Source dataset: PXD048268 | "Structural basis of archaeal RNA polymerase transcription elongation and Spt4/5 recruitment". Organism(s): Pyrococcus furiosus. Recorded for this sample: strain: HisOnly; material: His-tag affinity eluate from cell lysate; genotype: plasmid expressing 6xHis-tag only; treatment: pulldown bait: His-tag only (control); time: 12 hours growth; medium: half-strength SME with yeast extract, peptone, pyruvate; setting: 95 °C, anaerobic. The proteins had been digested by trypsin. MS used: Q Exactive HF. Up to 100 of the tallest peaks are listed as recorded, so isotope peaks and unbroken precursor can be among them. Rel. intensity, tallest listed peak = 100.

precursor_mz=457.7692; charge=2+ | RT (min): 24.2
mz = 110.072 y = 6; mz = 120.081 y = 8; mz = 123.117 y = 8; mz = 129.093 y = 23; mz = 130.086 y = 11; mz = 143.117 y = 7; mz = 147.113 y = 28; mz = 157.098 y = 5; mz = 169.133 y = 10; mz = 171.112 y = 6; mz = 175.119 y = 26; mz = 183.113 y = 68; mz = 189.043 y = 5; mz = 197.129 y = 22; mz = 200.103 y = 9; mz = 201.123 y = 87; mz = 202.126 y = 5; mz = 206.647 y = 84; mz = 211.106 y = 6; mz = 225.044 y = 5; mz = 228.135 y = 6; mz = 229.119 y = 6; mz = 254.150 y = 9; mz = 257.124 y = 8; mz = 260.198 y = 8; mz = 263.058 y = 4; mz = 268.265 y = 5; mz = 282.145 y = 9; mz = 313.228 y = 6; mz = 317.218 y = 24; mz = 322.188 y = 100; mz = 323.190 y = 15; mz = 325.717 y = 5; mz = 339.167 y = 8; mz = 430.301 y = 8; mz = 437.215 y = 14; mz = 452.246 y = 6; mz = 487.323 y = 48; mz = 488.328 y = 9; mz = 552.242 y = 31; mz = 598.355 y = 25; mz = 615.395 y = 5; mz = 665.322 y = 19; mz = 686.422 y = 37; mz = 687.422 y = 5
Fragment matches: 147.11 [y1], 260.20 [y2], 317.22 [y3], 430.30 [y4], 487.32 [y5], 686.42 [y7], 229.12 [b2], 130.09 [y1-NH3], 598.36 [y6-NH3], 211.11 [b2-H2O], 282.15 [b3-H2O], 201.12 [a2], 228.14 [internal GLG], 257.12 [internal AQG], 202.13 [a2+i], 488.33 [y5+i], 687.42 [y7+i]
Matches:
#1 EVAQGLGLK 99%
Mods: none | Precursor mass error: +0.6 ppm | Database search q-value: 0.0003 | Neutral mass: 913.524 Da | Order not fixed by the main ion series: E1-V2, A3-Q4